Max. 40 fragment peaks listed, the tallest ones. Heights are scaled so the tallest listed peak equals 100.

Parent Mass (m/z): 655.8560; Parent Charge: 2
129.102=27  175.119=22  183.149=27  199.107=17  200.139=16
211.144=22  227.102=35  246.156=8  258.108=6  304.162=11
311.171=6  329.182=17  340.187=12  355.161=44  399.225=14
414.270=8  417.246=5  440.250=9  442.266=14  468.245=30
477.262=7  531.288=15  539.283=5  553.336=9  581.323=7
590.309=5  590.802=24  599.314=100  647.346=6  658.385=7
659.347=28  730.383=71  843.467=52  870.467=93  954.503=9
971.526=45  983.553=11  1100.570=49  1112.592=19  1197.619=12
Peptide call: LPEQLAQNIER
Chance of being right: 99%
Alternatives: -
Mods: none
Elemental formula: C56H95N17O19
Calculated monoisotopic mass: 1309.6990 Da
Precursor mass error: -1.2 ppm
Share of listed intensity explained: 72%
Bonds covered: 10 of 10
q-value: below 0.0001
Taxon: Paracoccus denitrificans
Precursor neutral mass: 1309.697 Da
Residues whose order the peaks leave open: none
Labelled peaks:
y1	175.119
a2	183.149
internal PE-CO	199.107
b2	211.144
internal PE	227.102
internal EQ	258.108
y2	304.162
b3	340.187
internal PEQ	355.161
y3	417.246
a4	440.250
b4	468.245
y8-H2O++	477.262
y4	531.288
internal PEQLA	539.283
y10-H2O++	590.309
y10-NH3++	590.802
y10++	599.314
prec-NH3++	647.346
y5	659.347
y6	730.383
y7	843.467
y8-NH3	954.503
y8	971.526
y9	1100.570
y10	1197.619
Looks chimeric with: AKEIPDLVAEAR, 2+, precursor 656.36. Ions: b2 200.139, y2 246.156, b3 329.182, b4 442.266, y6 658.385, y8 870.467, y9 983.553, y10 1112.592

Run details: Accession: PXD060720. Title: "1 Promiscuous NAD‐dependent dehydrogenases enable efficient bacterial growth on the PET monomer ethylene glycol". Organism of origin: Paracoccus denitrificans SD1. The protease here was trypsin. The instrument was Orbitrap Exploris 480, and the fragmentation method was HCD.